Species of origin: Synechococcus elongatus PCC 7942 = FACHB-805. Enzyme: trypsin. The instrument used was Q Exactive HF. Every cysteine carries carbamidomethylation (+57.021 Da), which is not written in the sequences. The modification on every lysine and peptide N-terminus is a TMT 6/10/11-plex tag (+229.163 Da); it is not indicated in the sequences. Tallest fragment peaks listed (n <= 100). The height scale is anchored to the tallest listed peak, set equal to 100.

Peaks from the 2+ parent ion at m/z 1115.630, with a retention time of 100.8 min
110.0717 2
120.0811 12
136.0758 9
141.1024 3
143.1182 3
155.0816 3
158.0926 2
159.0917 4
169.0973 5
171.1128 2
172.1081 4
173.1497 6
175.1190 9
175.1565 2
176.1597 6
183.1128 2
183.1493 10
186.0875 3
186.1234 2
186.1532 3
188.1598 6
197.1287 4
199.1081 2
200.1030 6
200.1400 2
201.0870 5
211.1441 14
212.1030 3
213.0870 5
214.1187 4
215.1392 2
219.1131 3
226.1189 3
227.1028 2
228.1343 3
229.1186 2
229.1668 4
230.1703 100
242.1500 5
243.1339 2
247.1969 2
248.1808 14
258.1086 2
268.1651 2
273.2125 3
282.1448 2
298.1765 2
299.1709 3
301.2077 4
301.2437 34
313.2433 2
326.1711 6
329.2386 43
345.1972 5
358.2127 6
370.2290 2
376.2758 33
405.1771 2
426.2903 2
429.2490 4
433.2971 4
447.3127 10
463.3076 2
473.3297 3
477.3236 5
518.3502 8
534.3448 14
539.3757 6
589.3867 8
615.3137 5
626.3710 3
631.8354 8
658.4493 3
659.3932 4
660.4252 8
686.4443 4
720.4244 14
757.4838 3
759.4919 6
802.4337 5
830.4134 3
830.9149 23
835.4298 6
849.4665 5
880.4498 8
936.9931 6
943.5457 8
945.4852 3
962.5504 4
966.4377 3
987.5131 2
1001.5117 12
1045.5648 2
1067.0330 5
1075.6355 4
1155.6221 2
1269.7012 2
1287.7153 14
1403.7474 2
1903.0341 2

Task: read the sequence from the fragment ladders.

Converting the precursor at m/z 1115.630 (2+) to neutral mass gives 2229.245 Da.

y ladder (C-terminus first), start = water + proton (19.018):
y1 376.2758: +357.2580 = K(+229.16)
y2 477.3236: +101.0478 = T
y3 534.3448: +57.0212 = G
y4 720.4244: +186.0796 = W
y5 849.4665: +129.0421 = E
y6 962.5504: +113.0839 = L/I
y7 1075.6355: +113.0851 = L/I
y9 1287.7153: +212.0798 = tentatively D + P, order unknown
From the last y ion to the intact peptide (MH+): 942.54 = a stretch of undetermined residues

With a proton (1.007) as the starting point, the b ladder from the N-terminus reads:
b1 329.2386: +328.2313 = V with the terminal +229.16
b2 426.2903: +97.0517 = P
b3 539.3757: +113.0854 = L/I
b4 686.4443: +147.0686 = F
b5 757.4838: +71.0395 = A
b? 943.5457: +186.0619 = tentatively W, or A + D, or E + G, order unknown
b? 1155.6221: +212.0764 = tentatively D + P, order unknown

These steps get as far as VPLFA[186.0619 Da][212.0764 Da]LLEWGTK, leaving the gaps open. Each L may be isoleucine.

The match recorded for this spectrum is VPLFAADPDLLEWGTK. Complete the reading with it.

Gap 186.0619 -> AD (186.064)
Gap 212.0764 -> PD (212.080)
Its calculated mass is 2229.245 Da, and the precursor gives 2229.245.

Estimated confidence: 99%
Explained peaks:
* 120.0811 = imm F
* 159.0917 = imm W
* 230.1703 = cleaved tag
* 258.1086 = int. AAD
* 301.2437 = a1
* 326.1711 = int. PDL
* 329.2386 = b1
* 358.2127 = int. PLF
* 376.2758 = y1
* 405.1771 = int. FAAD
* 426.2903 = b2
* 429.2490 = int. PLFA
* 477.3236 = y2
* 534.3448 = y3
* 539.3757 = b3
* 615.3137 = int. PLFAAD
* 658.4493 = a4
* 686.4443 = b4
* 720.4244 = y4
* 757.4838 = b5
* 849.4665 = y5
* 943.5457 = b7
* 962.5504 = y6
* 1075.6355 = y7
* 1155.6221 = b9
* 1269.7012 = y9-H2O
* 1287.7153 = y9